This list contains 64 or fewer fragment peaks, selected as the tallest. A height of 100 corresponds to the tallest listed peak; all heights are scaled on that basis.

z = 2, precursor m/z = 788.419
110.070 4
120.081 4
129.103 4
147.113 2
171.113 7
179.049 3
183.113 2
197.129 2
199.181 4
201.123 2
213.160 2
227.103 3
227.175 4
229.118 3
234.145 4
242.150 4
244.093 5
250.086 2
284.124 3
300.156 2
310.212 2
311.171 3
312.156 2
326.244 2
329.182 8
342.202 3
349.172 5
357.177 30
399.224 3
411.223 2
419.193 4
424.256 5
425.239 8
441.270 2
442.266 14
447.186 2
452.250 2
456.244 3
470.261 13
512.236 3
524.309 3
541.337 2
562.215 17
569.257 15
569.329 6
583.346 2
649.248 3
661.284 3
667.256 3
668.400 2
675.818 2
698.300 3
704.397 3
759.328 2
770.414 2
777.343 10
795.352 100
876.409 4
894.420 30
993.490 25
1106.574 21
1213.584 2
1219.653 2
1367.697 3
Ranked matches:
* LGADIIVVPEGYDSK [high, 99%]
Elemental formula: C71H114N16O24
Calculated mass: 1574.8192 Da
Bond coverage: 13 of 14
Protein match: ABC transporter permease (FUT82_07590, A0A0B7H0Z1)
Location: 63-77
Order taken from the database: L1-G2
Identified fragments:
* 129.10 = y1-H2O
* 147.11 = y1
* 171.11 = b2
* 197.13 = int(VP)
* 199.18 = int(II-CO)
* 201.12 = int(DI-CO)
* 213.16 = int(IV)
* 227.10 = int(PE)
* 227.18 = int(II)
* 229.12 = int(DI)
* 234.15 = y2
* 242.15 = b3
* 244.09 = int(GAD)
* 284.12 = int(PEG)
* 300.16 = int(ADI)
* 326.24 = int(IIV)
* 329.18 = a4
* 342.20 = int(DII)
* 349.17 = y3
* 357.18 = b4
* 425.24 = int(VVPE)
* 441.27 = int(DIIV)
* 442.27 = a5
* 447.19 = int(PEGY)
* 452.25 = b5-H2O
* 470.26 = b5
* 512.24 = y4
* 562.22 = int(PEGYD)
* 569.26 = y5
* 583.35 = b6
* 649.25 = int(PEGYDS)
* 698.30 = y6
* 777.34 = y7-H2O
* 795.35 = y7
* 876.41 = y8-H2O
* 894.42 = y8
* 993.49 = y9
* 1106.57 = y10
* 1219.65 = y11

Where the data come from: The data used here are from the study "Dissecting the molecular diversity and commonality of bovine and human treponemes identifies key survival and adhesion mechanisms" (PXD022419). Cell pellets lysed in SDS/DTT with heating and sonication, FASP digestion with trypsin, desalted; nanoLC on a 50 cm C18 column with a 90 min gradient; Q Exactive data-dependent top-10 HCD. Sample details: organism: Treponema phagedenis; material: cell pellet. Digestion enzyme: trypsin. Spectra from Q Exactive.